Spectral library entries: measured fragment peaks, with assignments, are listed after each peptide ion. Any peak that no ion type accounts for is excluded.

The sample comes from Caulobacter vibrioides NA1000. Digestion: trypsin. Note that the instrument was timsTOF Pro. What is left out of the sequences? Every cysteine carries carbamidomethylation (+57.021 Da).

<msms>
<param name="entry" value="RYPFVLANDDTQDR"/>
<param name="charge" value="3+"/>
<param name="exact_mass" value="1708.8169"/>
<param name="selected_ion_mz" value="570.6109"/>
<x>290.143 332.184 366.148 418.204 459.182 467.697 502.226 519.252 536.295 564.291 564.938 634.280 635.365 646.331 663.360 731.290 748.453 749.304 776.444 819.485 845.341 846.318 847.481 863.345 917.357 934.383 1030.450 1047.467</x>
<intensity>1 1 1 5 1 4 1 12 13 53 1 21 23 1 100 5 8 22 39 2 3 8 16 37 13 30 6 14</intensity>
<assignment>"y2" "b5^2" "y6-H2O^2" "y3" "y8-NH3^2" "y8^2" "y4-NH3" "y4" "a4" "b4" "precursor-NH3^3" "y5" "a5" "b5-NH3" "b5" "y6-H2O" "a6" "y6" "b6" "a7" "y7-H2O" "y7-NH3" "b7" "y7" "y8-NH3" "y8" "y9-NH3" "y9"</assignment>
</msms>
Chance of being right: 99%

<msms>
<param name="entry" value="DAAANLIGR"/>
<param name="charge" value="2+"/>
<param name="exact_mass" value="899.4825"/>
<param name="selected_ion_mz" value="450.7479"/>
<x>257.122 258.104 322.199 329.145 345.227 370.210 393.232 458.308 539.243 555.319 572.351 643.388 714.421</x>
<intensity>11 6 4 10 7 4 4 33 5 7 100 79 74</intensity>
<assignment>"int AAN" "b3" "y6^2" "b4" "y3" "int AANL" "y8^2" "y4" "b6-NH3" "y5-NH3" "y5" "y6" "y7"</assignment>
</msms>
Chance of being right: 99%

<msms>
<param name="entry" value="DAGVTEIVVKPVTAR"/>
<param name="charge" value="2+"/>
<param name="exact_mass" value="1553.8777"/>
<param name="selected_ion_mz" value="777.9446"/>
<x>343.162 543.328 555.237 573.256 595.850 606.875 658.342 671.422 684.927 686.331 770.490 869.567 884.476 982.640 1111.697 1190.695 1212.752</x>
<intensity>41 26 20 57 55 61 31 100 22 27 43 59 15 78 19 34 18</intensity>
<assignment>"b4" "y5" "b6-H2O" "b6" "b12-H2O^2" "y11^2" "a7" "y6" "y13^2" "b7" "y7" "y8" "b9" "y9" "y10" "b12-H2O" "y11"</assignment>
</msms>
Chance of being right: 99%

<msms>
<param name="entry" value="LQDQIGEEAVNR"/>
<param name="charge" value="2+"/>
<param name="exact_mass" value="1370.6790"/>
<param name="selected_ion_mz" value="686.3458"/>
<x>242.154 289.161 357.176 388.232 459.270 467.224 468.207 485.237 570.321 588.312 598.319 621.295 629.795 717.355 774.371 784.379 887.462 984.456 997.502 1015.516 1113.510 1130.542 1241.586</x>
<intensity>13 8 10 7 4 3 4 14 14 6 26 4 12 5 100 4 24 4 5 2 2 85 3</intensity>
<assignment>"b2" "y2" "b3" "y3" "y4" "b4-H2O" "b4-NH3" "b4" "a5" "y5" "b5" "y11-NH3^2" "y11^2" "y6" "y7" "b7" "y8" "b9" "y9-H2O" "y9" "y10-NH3" "y10" "y11-NH3"</assignment>
</msms>
Chance of being right: 99%